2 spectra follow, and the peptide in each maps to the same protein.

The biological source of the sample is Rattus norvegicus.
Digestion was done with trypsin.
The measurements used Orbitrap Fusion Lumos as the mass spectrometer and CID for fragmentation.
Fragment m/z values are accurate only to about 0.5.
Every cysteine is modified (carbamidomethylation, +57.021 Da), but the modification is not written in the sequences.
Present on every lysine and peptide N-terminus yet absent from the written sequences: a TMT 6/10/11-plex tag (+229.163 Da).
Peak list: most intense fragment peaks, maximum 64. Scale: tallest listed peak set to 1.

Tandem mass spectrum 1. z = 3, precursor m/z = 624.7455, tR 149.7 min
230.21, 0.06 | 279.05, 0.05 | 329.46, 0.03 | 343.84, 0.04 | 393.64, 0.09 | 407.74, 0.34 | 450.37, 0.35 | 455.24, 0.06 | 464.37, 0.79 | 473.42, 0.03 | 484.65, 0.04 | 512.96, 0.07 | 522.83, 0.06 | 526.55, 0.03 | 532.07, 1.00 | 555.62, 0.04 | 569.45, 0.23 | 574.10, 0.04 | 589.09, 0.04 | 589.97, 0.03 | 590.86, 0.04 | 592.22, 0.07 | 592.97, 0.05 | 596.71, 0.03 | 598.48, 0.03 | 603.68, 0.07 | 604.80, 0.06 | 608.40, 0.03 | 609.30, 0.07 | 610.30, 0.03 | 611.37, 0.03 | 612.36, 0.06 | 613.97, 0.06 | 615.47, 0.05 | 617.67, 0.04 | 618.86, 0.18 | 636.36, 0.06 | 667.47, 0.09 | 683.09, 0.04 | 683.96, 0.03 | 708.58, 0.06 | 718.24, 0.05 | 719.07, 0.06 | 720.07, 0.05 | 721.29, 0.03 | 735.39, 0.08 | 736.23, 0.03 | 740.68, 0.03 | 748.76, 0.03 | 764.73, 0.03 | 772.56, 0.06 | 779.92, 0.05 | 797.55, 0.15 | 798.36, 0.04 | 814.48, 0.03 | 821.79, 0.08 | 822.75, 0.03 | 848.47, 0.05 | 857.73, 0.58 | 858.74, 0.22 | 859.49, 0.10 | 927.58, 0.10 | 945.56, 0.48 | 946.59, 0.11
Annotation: 279.05 (y2), 636.36 (y3), 735.39 (y4), 848.47 (y5), 945.56 (y6), 473.42 (y6²⁺), 772.56 (y9²⁺), 814.48 (b3), 407.74 (b3²⁺), 927.58 (b4), 464.37 (b4²⁺), 569.45 (b6²⁺), 532.07 (b8³⁺), 797.55 (b8²⁺ or b3-NH3), 736.23 (y4 M+1), 946.59 (y6 M+1)
Likeliest peptide: VKQLPLVKPY (near certain)

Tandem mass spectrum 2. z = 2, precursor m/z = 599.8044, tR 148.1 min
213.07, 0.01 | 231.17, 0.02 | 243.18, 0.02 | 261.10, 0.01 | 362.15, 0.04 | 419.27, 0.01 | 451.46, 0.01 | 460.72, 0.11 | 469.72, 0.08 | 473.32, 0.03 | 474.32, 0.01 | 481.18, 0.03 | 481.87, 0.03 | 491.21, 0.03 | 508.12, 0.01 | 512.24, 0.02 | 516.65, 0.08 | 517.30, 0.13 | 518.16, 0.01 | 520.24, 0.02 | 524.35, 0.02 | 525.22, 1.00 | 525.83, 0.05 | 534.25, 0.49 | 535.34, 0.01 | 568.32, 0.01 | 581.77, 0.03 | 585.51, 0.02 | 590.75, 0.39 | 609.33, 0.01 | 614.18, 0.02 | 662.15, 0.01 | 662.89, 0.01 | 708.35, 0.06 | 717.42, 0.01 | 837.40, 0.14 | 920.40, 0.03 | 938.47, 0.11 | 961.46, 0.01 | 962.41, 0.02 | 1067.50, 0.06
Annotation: 261.10 (y2), 362.15 (y3), 491.21 (y4), 708.35 (b4), 837.40 (b5), 938.47 (b6), 1067.50 (b7), 243.18 (y2-H2O), 473.32 (y4-H2O), 920.40 (b6-H2O), 590.75 (p-H2O²⁺)
Likeliest peptide: ESYVETEL (near certain)

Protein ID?
Clathrin heavy chain 1 (Cltc, P11442).